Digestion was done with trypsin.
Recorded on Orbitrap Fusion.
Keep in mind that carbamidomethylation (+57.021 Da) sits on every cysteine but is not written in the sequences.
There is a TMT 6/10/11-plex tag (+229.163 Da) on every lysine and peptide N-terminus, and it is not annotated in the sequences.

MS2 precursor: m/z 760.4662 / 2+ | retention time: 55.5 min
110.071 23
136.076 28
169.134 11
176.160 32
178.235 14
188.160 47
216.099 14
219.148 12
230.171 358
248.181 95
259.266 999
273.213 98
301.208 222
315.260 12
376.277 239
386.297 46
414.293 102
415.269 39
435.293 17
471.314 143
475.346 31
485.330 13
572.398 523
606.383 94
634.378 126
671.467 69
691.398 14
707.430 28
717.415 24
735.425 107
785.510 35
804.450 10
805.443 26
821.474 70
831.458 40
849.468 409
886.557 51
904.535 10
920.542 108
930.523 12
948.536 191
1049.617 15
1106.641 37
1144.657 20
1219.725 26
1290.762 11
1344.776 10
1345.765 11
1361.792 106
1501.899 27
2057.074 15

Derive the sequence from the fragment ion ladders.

The precursor's neutral mass is 1518.918 Da, given m/z 760.4662 and charge 2+.

y fragments, read from the C-terminus, starting with one water and one proton (19.018):
y1 376.277: +357.259 = K(+229.16)
y2 475.346: +99.069 = V
y3 572.398: +97.052 = P
y4 671.467: +99.069 = V
y5 785.510: +114.043 = N
y6 886.557: +101.047 = T
y7 1049.617: +163.060 = Y
y8 1106.641: +57.024 = G
y9 1219.725: +113.084 = L/I
The last y ion falls 300.20 short of MH+, which corresponds to A with the terminal +229.16

The b series is read from the N-terminus and starts from a proton (1.007):
b1 301.208: +300.201 = A with the terminal +229.16
b2 414.293: +113.085 = L/I
b3 471.314: +57.021 = G
b4 634.378: +163.064 = Y
b5 735.425: +101.047 = T
b6 849.468: +114.043 = N
b7 948.536: +99.068 = V
b9 1144.657: +196.121 = a gap that may be P + V (this step gives no order)
Last b -> MH+ - H2O (whole peptide): 357.26 = K(+229.16)

Peptide match ALGYTNVPVK; calc. mass 1518.918 Da. Note that the steps do not separate L from I.

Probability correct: 0.99
Assigned peaks: 136.076 is imm. Y; 216.099 is internal TN; 230.171 is whole tag; 273.213 is a1; 301.208 is b1; 376.277 is y1; 386.297 is a2; 414.293 is b2; 471.314 is b3; 475.346 is y2; 572.398 is y3; 606.383 is a4; 634.378 is b4; 671.467 is y4; 707.430 is a5; 717.415 is b5-H2O; 735.425 is b5; 785.510 is y5; 821.474 is a6; 831.458 is b6-H2O; 849.468 is b6; 886.557 is y6; 920.542 is a7; 930.523 is b7-H2O; 948.536 is b7; 1049.617 is y7; 1106.641 is y8; 1144.657 is b9; 1219.725 is y9